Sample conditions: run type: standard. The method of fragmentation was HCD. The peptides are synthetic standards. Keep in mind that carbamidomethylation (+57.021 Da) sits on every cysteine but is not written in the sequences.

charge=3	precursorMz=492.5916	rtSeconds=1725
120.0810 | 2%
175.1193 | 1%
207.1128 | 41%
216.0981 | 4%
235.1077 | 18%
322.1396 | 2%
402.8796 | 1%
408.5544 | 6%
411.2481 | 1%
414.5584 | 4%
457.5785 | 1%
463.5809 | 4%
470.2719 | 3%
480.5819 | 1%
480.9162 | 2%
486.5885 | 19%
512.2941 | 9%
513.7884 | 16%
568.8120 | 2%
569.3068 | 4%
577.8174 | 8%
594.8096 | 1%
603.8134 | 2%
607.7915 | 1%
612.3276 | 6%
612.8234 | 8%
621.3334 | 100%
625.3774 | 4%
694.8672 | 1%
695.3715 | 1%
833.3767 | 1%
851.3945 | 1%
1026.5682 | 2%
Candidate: SFSQSSNLITHVR (prob. 0.99)
Stretches of unproven order: S6-L8, H11-V12
Fragment annotation:
imm. F: 120.08
y(1)+: 175.12
a(2)+: 207.11
internal SQ: 216.10
b(2)+: 235.11
b(3)+: 322.14
y(3)+: 411.25
y(11)+++: 414.56
y(12)+++: 463.58
y(8)++: 470.27
precursor-H2O+++: 486.59
y(4)+: 512.29
y(9)++: 513.79
y(10)-H2O++: 568.81
y(10)-NH3++: 569.31
y(10)++: 577.82
y(11)-H2O++: 612.33
y(11)-NH3++: 612.82
y(11)++: 621.33
y(5)+: 625.38
y(12)++: 694.87
y(12)++ 13C: 695.37
b(8)-H2O+: 833.38
b(8)+: 851.39
y(9)+: 1026.57